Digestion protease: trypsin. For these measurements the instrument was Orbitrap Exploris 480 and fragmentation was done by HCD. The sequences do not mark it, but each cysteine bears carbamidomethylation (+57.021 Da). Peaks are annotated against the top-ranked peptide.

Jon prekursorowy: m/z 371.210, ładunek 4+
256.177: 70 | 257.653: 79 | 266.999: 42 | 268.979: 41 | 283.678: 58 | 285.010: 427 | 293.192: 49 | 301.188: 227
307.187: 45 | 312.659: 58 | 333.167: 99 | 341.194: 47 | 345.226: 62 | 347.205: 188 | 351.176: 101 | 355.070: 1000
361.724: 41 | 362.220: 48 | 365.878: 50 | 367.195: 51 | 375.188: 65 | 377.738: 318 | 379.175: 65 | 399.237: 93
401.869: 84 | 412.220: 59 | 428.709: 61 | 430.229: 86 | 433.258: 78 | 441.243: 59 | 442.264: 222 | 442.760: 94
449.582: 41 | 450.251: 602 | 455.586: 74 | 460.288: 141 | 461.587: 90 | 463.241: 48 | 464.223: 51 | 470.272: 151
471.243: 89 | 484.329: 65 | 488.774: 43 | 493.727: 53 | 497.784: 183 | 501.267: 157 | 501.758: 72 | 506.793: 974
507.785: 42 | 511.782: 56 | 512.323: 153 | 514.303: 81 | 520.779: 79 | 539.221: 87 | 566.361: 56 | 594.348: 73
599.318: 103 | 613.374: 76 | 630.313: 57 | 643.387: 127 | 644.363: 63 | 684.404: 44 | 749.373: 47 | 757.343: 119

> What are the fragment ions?
* 345.226 = y3
* 377.738 = y7++
* 442.264 = y8++
* 461.587 = y12+++
* 256.177 = b2
* 470.272 = b4
* 599.318 = b5
* 471.243 = b8++
* 520.779 = b9++
* 433.258 = y8-H2O++

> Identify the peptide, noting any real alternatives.
VRVDEEGRVPIGR, near certain, 99%
Probably mixed in: TLRIEAEGPK, 3+, precursor 371.88. Ions: y3 301.188, y4 430.229, y5 501.267, y6 630.313, b6 684.404